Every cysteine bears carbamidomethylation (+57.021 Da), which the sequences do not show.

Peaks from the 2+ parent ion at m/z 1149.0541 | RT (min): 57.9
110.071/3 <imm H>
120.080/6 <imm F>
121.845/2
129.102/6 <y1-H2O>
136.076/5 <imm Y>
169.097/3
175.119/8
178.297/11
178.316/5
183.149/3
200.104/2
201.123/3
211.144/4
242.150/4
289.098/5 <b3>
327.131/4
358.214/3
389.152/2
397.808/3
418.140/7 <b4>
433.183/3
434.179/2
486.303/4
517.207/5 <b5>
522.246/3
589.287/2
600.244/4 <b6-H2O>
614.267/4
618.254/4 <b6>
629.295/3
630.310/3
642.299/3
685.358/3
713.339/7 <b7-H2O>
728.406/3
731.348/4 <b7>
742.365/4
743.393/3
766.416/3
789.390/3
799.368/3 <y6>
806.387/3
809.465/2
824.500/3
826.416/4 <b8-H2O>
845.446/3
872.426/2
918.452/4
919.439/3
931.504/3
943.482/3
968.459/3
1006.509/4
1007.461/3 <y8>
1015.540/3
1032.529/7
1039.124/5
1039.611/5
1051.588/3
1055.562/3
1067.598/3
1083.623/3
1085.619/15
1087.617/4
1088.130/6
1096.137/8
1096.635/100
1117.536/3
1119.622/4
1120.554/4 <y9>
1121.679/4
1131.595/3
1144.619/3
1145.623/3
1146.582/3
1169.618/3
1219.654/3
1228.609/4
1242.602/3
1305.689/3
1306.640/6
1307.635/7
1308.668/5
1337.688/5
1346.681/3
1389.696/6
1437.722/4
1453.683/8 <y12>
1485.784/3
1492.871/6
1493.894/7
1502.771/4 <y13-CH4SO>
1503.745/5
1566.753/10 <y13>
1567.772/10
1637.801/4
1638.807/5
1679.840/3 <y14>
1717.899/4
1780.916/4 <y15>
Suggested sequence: AGCEVTILFADLHAYLDNM(+15.99)K
Certainty: very likely, 90%
Lower-ranked matches: none
Modifications: oxidation on M19
Explained intensity: 19%
From protein: Tyrosine--tRNA ligase, cytoplasmic (YARS1, P54577)
Location: 65-84
Neutral mass: 2296.094 Da
Order not shown by the fragments: A1-C3, F9-D11, H13-A14, Y15-K20

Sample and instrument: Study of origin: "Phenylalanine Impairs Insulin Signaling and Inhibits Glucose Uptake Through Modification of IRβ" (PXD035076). Derived from Homo sapiens. Recorded for this sample: strain: HepG2; material: cells; genotype: ectopic expression of FLAG-tagged insulin receptor; extract: anti-FLAG immunoprecipitation of insulin receptor, on-bead trypsin digest. Proteins were digested with trypsin. Run on Orbitrap Fusion Lumos, fragmented with HCD.